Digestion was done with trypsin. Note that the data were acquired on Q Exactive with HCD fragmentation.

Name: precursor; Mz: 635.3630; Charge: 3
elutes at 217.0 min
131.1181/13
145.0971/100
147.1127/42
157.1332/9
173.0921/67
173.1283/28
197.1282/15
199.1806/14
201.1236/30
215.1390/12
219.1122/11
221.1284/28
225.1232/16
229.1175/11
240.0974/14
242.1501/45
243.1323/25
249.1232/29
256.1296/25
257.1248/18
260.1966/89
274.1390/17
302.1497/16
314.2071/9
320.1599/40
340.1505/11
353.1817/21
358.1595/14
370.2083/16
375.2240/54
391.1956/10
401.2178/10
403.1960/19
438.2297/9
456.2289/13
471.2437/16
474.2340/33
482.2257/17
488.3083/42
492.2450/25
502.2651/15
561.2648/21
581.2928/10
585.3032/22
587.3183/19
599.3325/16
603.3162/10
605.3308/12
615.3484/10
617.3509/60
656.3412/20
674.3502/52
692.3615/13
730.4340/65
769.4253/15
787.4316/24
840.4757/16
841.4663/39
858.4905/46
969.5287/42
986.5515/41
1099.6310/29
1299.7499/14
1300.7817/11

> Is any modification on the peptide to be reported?
Modifications to report: none.

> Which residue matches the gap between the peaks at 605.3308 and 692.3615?
Peak-to-peak difference 87.0307; matches serine (S), residue mass 87.0320.

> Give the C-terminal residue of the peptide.
K = lysine.

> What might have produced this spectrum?
TATFAISILQQLEIDLK
Estimated confidence: confident

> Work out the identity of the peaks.
145.0971 [a2+], 147.1127 [y1+], 173.0921 [b2+], 173.1283 [int IS-CO], 201.1236 [int IS], 215.1390 [int LE-CO], 219.1122 [int FA], 221.1284 [int TF-CO], 225.1232 [int LE-H2O], 229.1175 [int ID], 242.1501 [int LQ], 243.1323 [int LE], 249.1232 [int TF], 256.1296 [b3-H2O+], 257.1248 [int QQ], 260.1966 [y2+], 274.1390 [b3+], 302.1497 [int ATF-H2O], 314.2071 [int ISI], 320.1599 [int ATF], 340.1505 [int EID-H2O], 358.1595 [int EID], 370.2083 [int LQQ], 375.2240 [y3+], 391.1956 [int ATFA], 403.1960 [b4-H2O+], 471.2437 [int LEID], 474.2340 [b5-H2O+], 488.3083 [y4+], 492.2450 [b5+], 587.3183 [b6-H2O+], 605.3308 [b6+], 617.3509 [y5+], 674.3502 [b7-H2O+], 692.3615 [b7+], 730.4340 [y6+], 787.4316 [b8-H2O+], 840.4757 [y7-H2O+], 841.4663 [y7-NH3+], 858.4905 [y7+], 969.5287 [y8-NH3+], 986.5515 [y8+], 1099.6310 [y9+], 1299.7499 [y11+]

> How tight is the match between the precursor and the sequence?
By calculation the m/z is 635.3628, which means an error of +0.3 ppm.

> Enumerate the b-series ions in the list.
b2, b3, b5, b6 and b7.

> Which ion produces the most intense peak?
The identity of the m/z 145.0971 peak is a2+: the first 2 residues (TA), charge 1+, minus CO.